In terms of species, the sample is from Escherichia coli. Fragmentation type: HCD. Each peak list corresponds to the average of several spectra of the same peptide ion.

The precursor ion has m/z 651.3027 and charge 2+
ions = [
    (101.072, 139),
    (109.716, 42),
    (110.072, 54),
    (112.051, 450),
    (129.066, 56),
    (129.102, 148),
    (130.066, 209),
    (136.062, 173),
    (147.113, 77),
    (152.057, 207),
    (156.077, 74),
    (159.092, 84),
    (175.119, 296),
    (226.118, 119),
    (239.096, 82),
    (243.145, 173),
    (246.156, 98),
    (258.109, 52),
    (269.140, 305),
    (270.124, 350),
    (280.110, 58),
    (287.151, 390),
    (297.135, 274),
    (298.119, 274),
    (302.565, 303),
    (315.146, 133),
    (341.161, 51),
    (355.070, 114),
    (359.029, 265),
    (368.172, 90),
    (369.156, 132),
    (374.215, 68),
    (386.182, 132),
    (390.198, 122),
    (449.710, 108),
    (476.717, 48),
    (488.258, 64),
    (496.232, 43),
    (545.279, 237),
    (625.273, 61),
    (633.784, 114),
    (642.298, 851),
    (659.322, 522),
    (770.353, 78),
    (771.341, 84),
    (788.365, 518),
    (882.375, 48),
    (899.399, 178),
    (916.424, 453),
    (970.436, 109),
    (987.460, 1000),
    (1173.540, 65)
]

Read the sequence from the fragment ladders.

With m/z 651.3027 and charge 2+, the precursor has a neutral mass of 1300.591 Da.

The y-ion series, read from the C-terminus, with a start of 19.018 (water plus a proton):
y1 175.119: +156.101 = R
y2 246.156: +71.037 = A
y3 374.215: +128.059 = Q
y4 488.258: +114.043 = N
y5 545.279: +57.021 = G
y6 659.322: +114.043 = N
y7 788.365: +129.043 = E
y8 916.424: +128.059 = Q
y9 987.460: +71.036 = A
y10 1173.540: +186.080 = W
Remainder from the last y ion to MH+: 128.06 = Q

In the b series, reading runs from the N-terminus and begins at a proton (1.007):
b2 315.146: +314.139 = tentatively Q + W, order unknown
b3 386.182: +71.036 = A

The match is QWAQENGNQAR (calculated mass 1300.591 Da).

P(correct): 99%
Ion assignments: 175.119 (y1), 246.156 (y2), 374.215 (y3), 488.258 (y4), 545.279 (y5), 659.322 (y6), 788.365 (y7), 916.424 (y8), 987.460 (y9), 1173.540 (y10), 315.146 (b2), 386.182 (b3), 770.353 (y7-H2O), 771.341 (y7-NH3), 899.399 (y8-NH3), 449.710 (y8-H2O^2+), 970.436 (y9-NH3), 297.135 (b2-H2O), 298.119 (b2-NH3), 368.172 (b3-H2O), 369.156 (b3-NH3), 496.232 (b4-H2O), 625.273 (b5-H2O), 101.072 (a1), 287.151 (a2), 642.298 (p-H2O^2+), 258.109 (internal QE), 159.092 (immonium W)